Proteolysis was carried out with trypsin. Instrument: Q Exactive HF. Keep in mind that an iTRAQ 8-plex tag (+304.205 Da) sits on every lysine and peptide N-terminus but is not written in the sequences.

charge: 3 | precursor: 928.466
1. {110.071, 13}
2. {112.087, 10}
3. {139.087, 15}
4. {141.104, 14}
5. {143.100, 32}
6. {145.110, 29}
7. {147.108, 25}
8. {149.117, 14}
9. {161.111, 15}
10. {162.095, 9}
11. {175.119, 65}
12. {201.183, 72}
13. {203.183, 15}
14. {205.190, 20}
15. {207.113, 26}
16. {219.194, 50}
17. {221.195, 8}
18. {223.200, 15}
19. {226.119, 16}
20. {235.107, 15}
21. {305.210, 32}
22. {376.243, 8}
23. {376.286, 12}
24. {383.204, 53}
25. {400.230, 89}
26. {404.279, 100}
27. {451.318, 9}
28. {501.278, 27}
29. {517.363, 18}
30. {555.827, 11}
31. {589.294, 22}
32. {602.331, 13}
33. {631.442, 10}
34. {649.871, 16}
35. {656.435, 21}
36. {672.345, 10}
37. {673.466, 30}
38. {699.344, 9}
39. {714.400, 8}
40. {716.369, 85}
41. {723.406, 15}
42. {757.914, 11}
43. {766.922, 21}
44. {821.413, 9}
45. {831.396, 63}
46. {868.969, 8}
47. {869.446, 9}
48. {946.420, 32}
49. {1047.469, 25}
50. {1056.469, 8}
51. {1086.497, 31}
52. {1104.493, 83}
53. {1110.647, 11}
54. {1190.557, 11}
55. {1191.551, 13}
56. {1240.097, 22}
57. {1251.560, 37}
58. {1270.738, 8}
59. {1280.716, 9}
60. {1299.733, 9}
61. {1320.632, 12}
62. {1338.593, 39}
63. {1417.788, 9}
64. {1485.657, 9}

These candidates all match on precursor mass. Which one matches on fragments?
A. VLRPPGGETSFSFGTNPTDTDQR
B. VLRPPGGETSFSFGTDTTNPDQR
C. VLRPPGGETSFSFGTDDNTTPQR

Answer: C

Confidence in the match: 99%
Peaks accounted for: [(175.12, "y1"), (400.23, "y3"), (501.28, "y4"), (602.33, "y5"), (716.37, "y6"), (831.40, "y7"), (946.42, "y8"), (1047.47, "y9"), (1104.49, "y10"), (1251.56, "y11"), (1338.59, "y12"), (1485.66, "y13"), (1190.56, "y22 2+"), (404.28, "b1"), (517.36, "b2"), (673.47, "b3"), (1110.65, "b8"), (555.83, "b8 2+"), (649.87, "b10 2+"), (723.41, "b11 2+"), (766.92, "b12 2+"), (868.97, "b14 2+"), (383.20, "y3-NH3"), (699.34, "y6-NH3"), (656.44, "b3-NH3"), (1280.72, "b10-H2O"), (714.40, "b11-H2O 2+"), (757.91, "b12-H2O 2+"), (376.29, "a1"), (207.11, "int SF-CO"), (226.12, "int PQ"), (235.11, "int SF"), (112.09, "immonium R-NH3")]